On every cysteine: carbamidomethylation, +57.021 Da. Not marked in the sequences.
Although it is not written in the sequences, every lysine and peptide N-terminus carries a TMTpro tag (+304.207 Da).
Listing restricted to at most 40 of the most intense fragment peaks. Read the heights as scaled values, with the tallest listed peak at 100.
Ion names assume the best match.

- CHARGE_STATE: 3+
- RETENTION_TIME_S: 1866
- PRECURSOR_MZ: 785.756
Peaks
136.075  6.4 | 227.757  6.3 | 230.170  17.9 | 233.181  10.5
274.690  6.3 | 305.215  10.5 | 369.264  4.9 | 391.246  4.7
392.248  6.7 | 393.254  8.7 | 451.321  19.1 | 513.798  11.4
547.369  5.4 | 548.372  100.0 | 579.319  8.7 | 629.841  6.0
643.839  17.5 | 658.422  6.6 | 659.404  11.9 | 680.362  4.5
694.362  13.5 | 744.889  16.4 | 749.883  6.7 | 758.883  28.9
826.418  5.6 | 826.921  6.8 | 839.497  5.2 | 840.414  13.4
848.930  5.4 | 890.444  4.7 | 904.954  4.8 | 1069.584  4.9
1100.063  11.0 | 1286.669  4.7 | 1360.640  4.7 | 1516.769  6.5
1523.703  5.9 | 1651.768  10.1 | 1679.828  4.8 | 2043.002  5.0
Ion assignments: imm. Y at 136.075, y2^2+ at 274.690, whole tag at 305.215, b1^2+ at 369.264, y1 at 451.321, b3^2+ at 513.798, y2 at 548.372, b4^2+ at 579.319, b5^2+ at 643.839, y3-H2O at 658.422, y3-NH3 at 659.404, b6^2+ at 694.362, b7-H2O^2+ at 749.883, b7^2+ at 758.883, y4 at 839.497, b8^2+ at 840.414, y6 at 1069.584, b5 at 1286.669, b7 at 1516.769, b8 at 1679.828
Sequence: KCEMETEYQPK
Estimated confidence: secure
Mods: only the fixed ones; Calculated monoisotopic mass: 2354.2432 Da; Matched intensity: 66%; Protein: PPP2R1A-PPP2R2A-interacting phosphatase regulator 1 (PABIR1, Q96E09); Position in protein: 205-215

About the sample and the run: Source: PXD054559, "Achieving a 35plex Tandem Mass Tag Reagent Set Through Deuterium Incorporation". The origin of the sample is Homo sapiens. Sample details: material: cells. Digest: trypsin. Precursors were fragmented using HCD.